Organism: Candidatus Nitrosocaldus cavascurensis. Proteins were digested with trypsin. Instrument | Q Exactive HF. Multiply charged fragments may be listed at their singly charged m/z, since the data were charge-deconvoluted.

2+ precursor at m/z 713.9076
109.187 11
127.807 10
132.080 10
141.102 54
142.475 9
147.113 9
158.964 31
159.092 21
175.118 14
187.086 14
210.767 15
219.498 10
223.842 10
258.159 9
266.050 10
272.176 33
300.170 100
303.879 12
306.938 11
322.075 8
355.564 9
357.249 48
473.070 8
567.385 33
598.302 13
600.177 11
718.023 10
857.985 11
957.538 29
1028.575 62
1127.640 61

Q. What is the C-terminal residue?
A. Lysine, K.

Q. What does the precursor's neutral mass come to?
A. Evaluating 2 × (m/z − 1.00728) gives 1425.801 Da.

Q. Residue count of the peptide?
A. The peptide is 12 residues long.

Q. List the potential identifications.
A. {"IWVAENFPLPIK": "99%"}

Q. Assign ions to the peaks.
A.
300.17,b_2
1028.58,y_9
1127.64,y_10
357.25,y_3
567.39,y_5
272.18,a_2
957.54,y_8
159.09,imm(W)
147.11,y_1

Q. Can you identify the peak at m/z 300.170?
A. mz=300.170; ion=b_2; description=the first 2 residues (IW), charge 1+